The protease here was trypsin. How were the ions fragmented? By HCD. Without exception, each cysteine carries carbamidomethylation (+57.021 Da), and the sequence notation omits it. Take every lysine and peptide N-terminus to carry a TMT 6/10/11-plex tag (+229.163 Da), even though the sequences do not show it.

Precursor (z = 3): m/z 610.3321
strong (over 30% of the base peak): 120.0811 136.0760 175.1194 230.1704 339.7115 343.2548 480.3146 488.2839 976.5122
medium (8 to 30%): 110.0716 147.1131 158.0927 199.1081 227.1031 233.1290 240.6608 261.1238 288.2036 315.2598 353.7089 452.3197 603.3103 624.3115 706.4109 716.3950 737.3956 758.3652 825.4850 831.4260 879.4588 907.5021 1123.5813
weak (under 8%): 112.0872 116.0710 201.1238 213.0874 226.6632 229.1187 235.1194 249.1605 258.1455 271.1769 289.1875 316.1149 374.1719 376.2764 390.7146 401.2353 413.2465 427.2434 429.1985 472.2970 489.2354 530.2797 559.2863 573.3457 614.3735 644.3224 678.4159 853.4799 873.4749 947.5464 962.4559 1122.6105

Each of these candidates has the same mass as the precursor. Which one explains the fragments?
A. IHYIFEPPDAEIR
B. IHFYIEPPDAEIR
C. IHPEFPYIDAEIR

C (IHPEFPYIDAEIR). Matches (b and y ions) = 7 for A, 7 for B and 16 for C.

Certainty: very high, 99%
Labelled peaks:
ion	m/z
y1+	175.1194
y2+	288.2036
y4+	488.2839
y5+	603.3103
y6+	716.3950
y7+	879.4588
y8+	976.5122
y9+	1123.5813
b1+	343.2548
b2+	480.3146
b2++	240.6608
b3++	289.1875
b4+	706.4109
b4++	353.7089
b5+	853.4799
b5++	427.2434
y1-NH3+	158.0927
y2-NH3+	271.1769
a1+	315.2598
a2+	452.3197
a4+	678.4159
a5+	825.4850
internal-PE-CO	199.1081
internal-ID-CO	201.1238
internal-PE	227.1031
internal-ID	229.1187
internal-PY-CO	233.1290
internal-HP	235.1194
internal-PY	261.1238
internal-DAE	316.1149
internal-PEF	374.1719
internal-IDAE	429.1985
internal-PYID	489.2354
imm H	110.0716
imm R-NH3	112.0872
imm F	120.0811
imm Y	136.0760
whole tag	230.1704